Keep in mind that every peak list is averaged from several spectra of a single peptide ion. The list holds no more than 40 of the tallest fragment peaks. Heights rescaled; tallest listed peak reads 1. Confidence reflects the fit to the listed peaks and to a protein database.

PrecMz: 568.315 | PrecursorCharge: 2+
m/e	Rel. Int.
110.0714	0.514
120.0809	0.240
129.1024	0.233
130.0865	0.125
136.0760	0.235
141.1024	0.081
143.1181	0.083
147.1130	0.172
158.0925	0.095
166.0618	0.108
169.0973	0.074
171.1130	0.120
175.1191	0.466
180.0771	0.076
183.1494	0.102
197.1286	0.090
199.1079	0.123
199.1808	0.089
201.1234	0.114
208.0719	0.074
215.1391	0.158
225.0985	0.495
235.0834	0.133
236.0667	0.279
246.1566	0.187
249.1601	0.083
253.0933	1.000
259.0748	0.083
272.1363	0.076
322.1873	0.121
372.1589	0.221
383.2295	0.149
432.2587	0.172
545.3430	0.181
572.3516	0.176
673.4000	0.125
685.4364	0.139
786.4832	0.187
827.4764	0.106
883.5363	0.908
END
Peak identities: 110.0714 is immonium H; 158.0925 is y1-17; 171.1130 is int(PT-28); 175.1191 is y1; 197.1286 is int(TI-18); 199.1079 is int(PT); 215.1391 is int(TI); 225.0985 is a2; 235.0834 is b2-18; 253.0933 is b2; 272.1363 is y2-17; 383.2295 is int(PTIA); 572.3516 is y5; 685.4364 is y6; 786.4832 is y7; 883.5363 is y8
Sequence: DHPTIALVNR - 99%
Modified residues: none
Elemental formula: C49H82N16O15
Monoisotopic mass: 1134.6146 Da
Cleavages seen: 5 of 9
Source protein: Molybdenum cofactor guanylyltransferase (mobA, P32173)
Organism: Escherichia coli
Order not shown by the fragments: D1-H2, A6-N9

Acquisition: Sample origin: Escherichia coli. Fragmentation technique: HCD.